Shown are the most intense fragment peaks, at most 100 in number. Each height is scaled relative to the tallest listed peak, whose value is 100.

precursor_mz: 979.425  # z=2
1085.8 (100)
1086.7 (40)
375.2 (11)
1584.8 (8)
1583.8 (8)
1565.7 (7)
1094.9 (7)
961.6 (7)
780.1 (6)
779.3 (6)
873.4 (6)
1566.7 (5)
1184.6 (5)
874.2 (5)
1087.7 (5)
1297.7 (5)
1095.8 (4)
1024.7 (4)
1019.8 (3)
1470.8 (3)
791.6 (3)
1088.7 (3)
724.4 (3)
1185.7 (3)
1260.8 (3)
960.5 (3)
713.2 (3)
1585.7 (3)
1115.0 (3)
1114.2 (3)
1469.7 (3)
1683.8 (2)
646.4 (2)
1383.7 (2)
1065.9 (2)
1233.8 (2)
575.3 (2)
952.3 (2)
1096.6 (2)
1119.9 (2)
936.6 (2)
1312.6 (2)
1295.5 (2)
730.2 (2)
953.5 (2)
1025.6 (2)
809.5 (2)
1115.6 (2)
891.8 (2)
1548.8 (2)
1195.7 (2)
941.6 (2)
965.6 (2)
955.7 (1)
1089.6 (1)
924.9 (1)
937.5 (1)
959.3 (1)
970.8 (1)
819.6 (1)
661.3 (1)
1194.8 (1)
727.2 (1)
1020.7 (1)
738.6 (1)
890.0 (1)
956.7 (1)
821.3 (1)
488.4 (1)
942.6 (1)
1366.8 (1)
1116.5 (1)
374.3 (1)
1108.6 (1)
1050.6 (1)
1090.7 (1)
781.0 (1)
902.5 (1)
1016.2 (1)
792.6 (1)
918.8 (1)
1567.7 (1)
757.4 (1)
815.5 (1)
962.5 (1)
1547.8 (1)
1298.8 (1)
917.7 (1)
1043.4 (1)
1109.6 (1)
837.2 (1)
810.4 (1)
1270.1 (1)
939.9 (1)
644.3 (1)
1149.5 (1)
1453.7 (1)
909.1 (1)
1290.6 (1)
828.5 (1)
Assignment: NC[Carbamidomethyl]VDGDLC[Carbamidomethyl]SQYASIPMK
How sure: 99%
Intensity explained: 20% | Backbone bonds with an ion: 10 of 16 | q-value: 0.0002 | Protein: Splicing factor 3B subunit 3 (CHLRE_08g372800v5, A0A2K3DHC5) | Taxon: Chlamydomonas reinhardtii | Residues whose order the peaks leave open: N1-C2, G5-D6, S9-Y11, P15-K17
Ion assignments: 375.2 (y3); 1584.8 (y14); 1583.8 (b14); 1565.7 (b14-18); 1184.6 (y10); 1297.7 (y11); 1024.7 (y9); 1470.8 (b13); 791.6 (y7-18); 1185.7 (y10 isotope); 1585.7 (y14 isotope); 1469.7 (y13); 1683.8 (y15); 646.4 (y6); 1383.7 (b12); 575.3 (y5); 1025.6 (y9 isotope); 792.6 (y7-18 isotope); 1298.8 (y11 isotope)

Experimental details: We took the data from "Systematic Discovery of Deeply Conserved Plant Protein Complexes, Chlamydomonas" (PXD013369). The sample material stems from Chlamydomonas reinhardtii. Sample conditions: run type: fraction series; strain: UTEX 2337 (cell wall-less); material: whole cells; extract: nuclear extract (CelLytic PN kit); method: size exclusion fractionation (BioSep-SEC-s4000), Orbitrap Fusion; fraction: 27. Proteins were subjected to digestion with trypsin. The fragment scans are low resolution (about ±0.5 m/z).